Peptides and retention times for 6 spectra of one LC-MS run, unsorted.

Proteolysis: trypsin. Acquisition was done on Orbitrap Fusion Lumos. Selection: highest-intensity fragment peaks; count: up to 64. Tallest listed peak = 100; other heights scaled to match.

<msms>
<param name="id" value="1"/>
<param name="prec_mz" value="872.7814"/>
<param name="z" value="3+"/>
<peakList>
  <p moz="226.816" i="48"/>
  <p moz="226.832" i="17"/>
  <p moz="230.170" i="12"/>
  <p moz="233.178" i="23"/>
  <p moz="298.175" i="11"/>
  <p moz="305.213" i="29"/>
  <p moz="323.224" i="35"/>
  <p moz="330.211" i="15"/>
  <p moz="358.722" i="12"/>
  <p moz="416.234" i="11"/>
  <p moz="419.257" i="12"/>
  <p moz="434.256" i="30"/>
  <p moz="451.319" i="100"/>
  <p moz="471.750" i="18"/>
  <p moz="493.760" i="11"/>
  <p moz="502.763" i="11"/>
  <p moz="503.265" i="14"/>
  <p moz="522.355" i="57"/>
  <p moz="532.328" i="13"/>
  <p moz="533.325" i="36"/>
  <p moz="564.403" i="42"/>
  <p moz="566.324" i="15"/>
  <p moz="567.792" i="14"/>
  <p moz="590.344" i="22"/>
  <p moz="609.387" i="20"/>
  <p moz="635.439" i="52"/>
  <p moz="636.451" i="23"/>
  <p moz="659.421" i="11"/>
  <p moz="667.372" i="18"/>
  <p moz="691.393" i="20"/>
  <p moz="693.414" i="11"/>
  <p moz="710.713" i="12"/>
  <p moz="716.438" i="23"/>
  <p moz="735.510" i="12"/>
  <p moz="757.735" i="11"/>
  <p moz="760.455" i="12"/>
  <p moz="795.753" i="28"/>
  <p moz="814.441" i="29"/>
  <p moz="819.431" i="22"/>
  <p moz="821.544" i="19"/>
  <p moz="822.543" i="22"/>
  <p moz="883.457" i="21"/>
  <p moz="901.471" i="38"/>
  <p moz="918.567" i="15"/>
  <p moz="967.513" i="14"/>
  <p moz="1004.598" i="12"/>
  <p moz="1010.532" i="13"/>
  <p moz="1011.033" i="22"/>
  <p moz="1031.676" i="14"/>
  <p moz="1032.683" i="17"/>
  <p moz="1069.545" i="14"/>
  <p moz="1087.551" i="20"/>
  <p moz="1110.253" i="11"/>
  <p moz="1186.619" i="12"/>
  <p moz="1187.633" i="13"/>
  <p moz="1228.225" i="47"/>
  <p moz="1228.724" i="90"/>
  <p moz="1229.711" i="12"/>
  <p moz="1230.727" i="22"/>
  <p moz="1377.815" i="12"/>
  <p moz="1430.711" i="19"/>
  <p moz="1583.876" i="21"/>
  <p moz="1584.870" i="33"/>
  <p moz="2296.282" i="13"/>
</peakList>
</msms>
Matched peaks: 451.319 y1, 522.355 y2, 659.421 y3, 330.211 y3++, 716.438 y4, 358.722 y4++, 416.234 y5++, 1187.633 y8, 1430.711 y11, 419.257 b1, 566.324 b2, 667.372 b3, 814.441 b4, 901.471 b5, 1087.551 b6, 1186.619 b7, 471.750 y6-NH3++, 883.457 b5-H2O, 1069.545 b6-H2O, 305.213 tag ion
Interpretation: [TMTpro]-NFTFSWVAGDLDQN[Deamidated]GHAK[TMTpro]
Reliability: almost certain, 98%
Other candidates: none found
tR = 83.6 min

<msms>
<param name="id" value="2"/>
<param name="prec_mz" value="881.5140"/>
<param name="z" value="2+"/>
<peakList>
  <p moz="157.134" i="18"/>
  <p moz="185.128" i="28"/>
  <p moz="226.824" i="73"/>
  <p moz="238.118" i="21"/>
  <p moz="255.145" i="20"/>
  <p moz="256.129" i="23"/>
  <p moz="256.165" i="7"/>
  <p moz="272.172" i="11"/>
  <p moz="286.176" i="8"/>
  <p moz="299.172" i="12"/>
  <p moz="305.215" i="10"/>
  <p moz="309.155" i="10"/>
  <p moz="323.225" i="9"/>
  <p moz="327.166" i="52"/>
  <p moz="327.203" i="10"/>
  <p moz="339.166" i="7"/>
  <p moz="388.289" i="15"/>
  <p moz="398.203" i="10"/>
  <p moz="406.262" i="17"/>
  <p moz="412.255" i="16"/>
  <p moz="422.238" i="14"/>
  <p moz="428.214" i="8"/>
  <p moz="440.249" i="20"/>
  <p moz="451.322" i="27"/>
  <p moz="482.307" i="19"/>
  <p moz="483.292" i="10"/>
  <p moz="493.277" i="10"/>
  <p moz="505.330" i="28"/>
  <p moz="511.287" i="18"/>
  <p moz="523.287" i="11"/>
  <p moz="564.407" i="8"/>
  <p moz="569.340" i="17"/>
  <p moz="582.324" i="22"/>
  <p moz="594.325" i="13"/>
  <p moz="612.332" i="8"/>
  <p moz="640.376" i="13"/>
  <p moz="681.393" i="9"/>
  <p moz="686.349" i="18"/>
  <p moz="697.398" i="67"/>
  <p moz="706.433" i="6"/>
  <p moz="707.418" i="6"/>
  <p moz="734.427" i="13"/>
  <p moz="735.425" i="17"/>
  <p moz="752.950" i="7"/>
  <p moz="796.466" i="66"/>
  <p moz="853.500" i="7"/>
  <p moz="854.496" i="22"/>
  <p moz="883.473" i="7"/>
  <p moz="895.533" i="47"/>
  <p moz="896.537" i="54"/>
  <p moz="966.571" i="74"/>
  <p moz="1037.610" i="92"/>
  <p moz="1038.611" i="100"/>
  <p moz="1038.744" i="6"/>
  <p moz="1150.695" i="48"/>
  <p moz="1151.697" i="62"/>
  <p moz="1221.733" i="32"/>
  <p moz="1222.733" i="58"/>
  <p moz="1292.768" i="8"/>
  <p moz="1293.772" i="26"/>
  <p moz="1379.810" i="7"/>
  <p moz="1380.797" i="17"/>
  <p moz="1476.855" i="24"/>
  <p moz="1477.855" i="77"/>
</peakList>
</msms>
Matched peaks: 272.172 y2, 482.307 y4, 569.340 y5, 640.376 y6, 697.398 y7, 895.533 y9, 1037.610 y11, 1150.695 y12, 1221.733 y13, 1292.768 y14, 1379.810 y15, 1476.855 y16, 185.128 b2, 286.176 b3, 612.332 b7, 966.571 b11, 255.145 y2-NH3, 681.393 y15-H2O++, 523.287 b6-H2O, 594.325 b7-H2O, 157.134 a2, 238.118 internal PSA-H2O, 256.129 internal PSA, 256.165 internal AAL, 327.166 internal PSAA, 327.203 internal AALA, 440.249 internal PSAAL, 511.287 internal PSAALA, 1038.611 y11 isotope, 1151.697 y12 isotope
Interpretation: ALTPSAALAAVVGASPLPR
Reliability: almost certain, 99%
Other candidates: none found
tR = 87.7 min

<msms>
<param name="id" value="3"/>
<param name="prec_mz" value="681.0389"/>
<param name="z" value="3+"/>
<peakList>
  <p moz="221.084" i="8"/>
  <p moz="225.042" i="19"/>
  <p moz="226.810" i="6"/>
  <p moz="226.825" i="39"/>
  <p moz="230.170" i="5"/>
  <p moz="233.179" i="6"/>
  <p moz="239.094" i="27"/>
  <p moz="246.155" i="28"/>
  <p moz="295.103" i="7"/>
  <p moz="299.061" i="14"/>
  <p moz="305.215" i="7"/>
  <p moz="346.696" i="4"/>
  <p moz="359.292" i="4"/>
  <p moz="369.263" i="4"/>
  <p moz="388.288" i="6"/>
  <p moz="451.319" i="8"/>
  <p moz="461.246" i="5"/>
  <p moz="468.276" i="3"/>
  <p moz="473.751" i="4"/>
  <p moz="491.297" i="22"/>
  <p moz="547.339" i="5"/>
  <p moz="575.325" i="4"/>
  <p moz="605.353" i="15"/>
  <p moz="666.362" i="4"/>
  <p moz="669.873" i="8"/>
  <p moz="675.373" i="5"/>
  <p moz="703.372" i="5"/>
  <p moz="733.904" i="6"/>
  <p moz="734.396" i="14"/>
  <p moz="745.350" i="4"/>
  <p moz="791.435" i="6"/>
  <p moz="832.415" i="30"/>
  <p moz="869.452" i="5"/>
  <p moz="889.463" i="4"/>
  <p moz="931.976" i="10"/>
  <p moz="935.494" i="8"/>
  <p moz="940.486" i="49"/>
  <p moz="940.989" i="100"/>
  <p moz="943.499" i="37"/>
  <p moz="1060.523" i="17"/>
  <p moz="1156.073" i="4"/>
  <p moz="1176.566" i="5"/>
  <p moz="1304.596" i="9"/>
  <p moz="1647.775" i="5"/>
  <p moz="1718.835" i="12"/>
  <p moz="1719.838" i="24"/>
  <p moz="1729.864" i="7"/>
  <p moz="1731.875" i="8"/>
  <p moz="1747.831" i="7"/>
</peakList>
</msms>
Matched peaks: 246.155 y2, 461.246 y4, 703.372 y6, 832.415 y7, 1060.523 y9, 1304.596 y11, 369.263 b1++, 491.297 b3++, 605.353 b5++, 669.873 b6++, 734.396 b7++, 305.215 tag ion
Interpretation: [TMTpro]-K[TMTpro]EDIDQ[Deamidated]EITNAR
Reliability: almost certain, 99%
Other candidates: none found
tR = 53.8 min

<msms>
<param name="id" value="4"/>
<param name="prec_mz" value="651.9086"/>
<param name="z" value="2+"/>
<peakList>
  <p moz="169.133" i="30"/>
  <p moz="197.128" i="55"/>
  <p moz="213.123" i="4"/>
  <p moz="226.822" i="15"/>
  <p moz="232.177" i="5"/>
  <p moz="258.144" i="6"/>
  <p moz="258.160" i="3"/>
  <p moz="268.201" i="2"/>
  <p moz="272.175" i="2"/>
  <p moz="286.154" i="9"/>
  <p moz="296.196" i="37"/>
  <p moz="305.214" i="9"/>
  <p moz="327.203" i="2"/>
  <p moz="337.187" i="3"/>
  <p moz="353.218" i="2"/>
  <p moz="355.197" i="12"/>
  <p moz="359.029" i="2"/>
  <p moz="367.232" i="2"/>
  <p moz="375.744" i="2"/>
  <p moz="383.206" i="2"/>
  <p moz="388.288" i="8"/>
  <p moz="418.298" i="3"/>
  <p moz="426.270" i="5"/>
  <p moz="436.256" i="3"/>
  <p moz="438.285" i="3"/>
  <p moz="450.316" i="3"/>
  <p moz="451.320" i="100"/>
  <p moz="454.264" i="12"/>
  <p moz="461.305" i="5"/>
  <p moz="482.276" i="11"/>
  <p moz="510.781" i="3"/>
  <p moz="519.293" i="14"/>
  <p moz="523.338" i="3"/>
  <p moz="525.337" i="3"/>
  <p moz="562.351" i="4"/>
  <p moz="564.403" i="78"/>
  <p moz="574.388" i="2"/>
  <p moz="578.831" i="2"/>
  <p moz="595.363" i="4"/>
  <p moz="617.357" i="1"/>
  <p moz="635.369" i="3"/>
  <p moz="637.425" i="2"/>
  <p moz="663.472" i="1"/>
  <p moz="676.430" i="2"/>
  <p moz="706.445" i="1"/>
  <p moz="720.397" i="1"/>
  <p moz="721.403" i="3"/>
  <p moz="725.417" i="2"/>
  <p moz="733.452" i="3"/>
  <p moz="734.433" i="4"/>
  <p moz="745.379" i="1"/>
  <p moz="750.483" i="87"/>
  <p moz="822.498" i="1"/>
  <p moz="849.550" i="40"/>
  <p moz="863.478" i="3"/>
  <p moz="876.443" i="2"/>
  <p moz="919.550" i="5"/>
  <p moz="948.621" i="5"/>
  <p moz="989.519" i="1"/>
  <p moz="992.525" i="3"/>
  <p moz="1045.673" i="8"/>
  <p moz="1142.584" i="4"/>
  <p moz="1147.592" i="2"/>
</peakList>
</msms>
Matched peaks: 451.320 y1, 564.403 y2, 750.483 y3, 849.550 y4, 948.621 y5, 1045.673 y6, 523.338 y6++, 258.144 b3, 355.197 b4, 454.264 b5, 733.452 y3-NH3, 337.187 b4-H2O, 436.256 b5-H2O, 721.403 b7-H2O, 327.203 a4, 426.270 a5, 169.133 internal VP-CO, 197.128 internal VP, 258.160 internal VW-CO, 286.154 internal VW, 296.196 internal VPV, 353.218 internal GVPV, 482.276 internal PVVW, 595.363 internal PVVWI, 305.214 tag ion
Interpretation: TGVPVVWIK[TMTpro]
Reliability: almost certain, 99%
Other candidates: none found
tR = 76.4 min

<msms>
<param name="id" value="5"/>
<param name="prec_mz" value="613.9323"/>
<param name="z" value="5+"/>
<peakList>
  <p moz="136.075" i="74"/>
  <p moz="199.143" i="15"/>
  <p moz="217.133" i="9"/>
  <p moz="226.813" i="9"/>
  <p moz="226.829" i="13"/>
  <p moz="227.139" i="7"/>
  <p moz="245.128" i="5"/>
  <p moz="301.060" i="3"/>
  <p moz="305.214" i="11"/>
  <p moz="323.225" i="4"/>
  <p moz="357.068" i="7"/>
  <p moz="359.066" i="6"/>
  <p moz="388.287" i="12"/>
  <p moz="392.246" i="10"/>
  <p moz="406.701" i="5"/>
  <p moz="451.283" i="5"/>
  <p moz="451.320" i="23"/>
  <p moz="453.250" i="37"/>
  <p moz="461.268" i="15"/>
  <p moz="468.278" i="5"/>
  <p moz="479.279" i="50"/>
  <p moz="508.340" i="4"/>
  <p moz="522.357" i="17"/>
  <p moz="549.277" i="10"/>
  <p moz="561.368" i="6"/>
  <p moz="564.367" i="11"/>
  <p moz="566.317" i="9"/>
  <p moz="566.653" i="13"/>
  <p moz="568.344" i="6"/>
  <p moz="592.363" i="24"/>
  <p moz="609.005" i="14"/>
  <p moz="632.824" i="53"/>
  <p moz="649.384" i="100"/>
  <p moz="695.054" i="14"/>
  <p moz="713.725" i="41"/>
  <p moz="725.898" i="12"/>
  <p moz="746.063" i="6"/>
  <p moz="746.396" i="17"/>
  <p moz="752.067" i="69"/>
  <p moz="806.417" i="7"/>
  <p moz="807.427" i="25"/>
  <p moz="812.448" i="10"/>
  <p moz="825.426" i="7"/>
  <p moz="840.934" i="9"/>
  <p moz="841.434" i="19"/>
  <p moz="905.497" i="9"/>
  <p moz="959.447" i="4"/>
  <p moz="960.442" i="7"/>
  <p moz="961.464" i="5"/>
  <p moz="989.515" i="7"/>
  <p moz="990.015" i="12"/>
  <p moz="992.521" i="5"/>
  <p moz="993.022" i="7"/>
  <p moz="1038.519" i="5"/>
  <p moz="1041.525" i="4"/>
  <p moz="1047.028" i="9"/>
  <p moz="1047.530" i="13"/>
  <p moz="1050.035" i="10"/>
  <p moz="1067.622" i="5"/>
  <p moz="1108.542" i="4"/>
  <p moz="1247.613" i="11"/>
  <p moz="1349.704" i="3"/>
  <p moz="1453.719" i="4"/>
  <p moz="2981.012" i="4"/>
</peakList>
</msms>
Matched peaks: 549.277 y4, 905.497 y7, 453.250 y7++, 632.824 y10++, 566.317 y11+++, 609.005 y12+++, 713.725 y16+++, 752.067 y17+++, 806.417 y18+++, 825.426 y19+++, 392.246 b1, 479.279 b2, 592.363 b3, 649.384 b4, 812.448 b5, 1041.525 b8, 1247.613 y10-NH3, 461.268 b2-H2O, 451.283 a2, 564.367 a3, 217.133 internal PF-CO, 245.128 internal PF, 561.368 internal QK[TMTpro], 136.075 immonium Y, 305.214 tag ion, 566.653 y11+++ isotope
Interpretation: [TMTpro]-SSLGYN[Deamidated]GGSLQK[TMTpro]PFDSIRPNYR
Reliability: highly likely, 90%
Other candidates: none found
tR = 67.2 min

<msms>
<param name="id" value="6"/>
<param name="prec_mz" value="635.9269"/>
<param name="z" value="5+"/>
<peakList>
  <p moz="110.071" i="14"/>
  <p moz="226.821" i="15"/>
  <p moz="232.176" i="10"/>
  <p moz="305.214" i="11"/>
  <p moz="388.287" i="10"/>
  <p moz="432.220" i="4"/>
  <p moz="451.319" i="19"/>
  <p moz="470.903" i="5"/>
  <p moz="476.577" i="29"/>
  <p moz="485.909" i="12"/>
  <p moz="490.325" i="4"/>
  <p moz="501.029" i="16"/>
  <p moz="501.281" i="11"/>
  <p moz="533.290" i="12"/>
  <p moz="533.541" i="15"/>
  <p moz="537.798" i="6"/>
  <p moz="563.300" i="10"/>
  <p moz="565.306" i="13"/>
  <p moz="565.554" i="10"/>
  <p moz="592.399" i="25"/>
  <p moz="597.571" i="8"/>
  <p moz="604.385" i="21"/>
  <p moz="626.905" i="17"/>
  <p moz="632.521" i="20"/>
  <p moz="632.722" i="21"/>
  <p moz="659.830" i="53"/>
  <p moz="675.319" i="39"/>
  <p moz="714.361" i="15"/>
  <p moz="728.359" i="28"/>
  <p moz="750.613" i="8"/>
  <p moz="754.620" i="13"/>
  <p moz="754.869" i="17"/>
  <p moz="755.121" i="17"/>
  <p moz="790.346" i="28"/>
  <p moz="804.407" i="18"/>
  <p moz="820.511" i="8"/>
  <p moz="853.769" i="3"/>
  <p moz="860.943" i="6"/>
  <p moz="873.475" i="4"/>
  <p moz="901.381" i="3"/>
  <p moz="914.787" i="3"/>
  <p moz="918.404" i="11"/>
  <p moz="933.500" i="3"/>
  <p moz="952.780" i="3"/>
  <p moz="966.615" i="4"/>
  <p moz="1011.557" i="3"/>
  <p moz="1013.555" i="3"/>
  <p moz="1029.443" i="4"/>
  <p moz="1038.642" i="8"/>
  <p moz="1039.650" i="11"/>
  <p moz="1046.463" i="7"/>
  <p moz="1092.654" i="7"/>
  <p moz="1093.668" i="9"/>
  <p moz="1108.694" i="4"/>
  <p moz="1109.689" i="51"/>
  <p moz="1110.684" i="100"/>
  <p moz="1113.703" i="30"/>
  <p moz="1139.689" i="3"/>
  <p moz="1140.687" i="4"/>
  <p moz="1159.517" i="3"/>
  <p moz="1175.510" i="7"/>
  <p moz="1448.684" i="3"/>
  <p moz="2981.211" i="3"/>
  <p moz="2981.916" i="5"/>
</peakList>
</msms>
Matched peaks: 432.220 y3, 675.319 y5, 790.346 y6, 918.404 y7, 1046.463 y8, 1175.510 y9, 804.407 y10++, 860.943 y11++, 914.787 y19+++, 563.300 b2, 659.830 b8++, 728.359 b9++, 485.909 b9+++, 901.381 y7-NH3, 1029.443 y8-NH3, 632.521 prec-NH3^5, 110.071 immonium H, 305.214 tag ion, 632.722 prec-NH3^5 isotope
Interpretation: [TMTpro]-EELERENNHLK[TMTpro]EQQN[Deamidated]GWQER
Reliability: almost certain, 99%
Other candidates: none found
tR = 45.1 min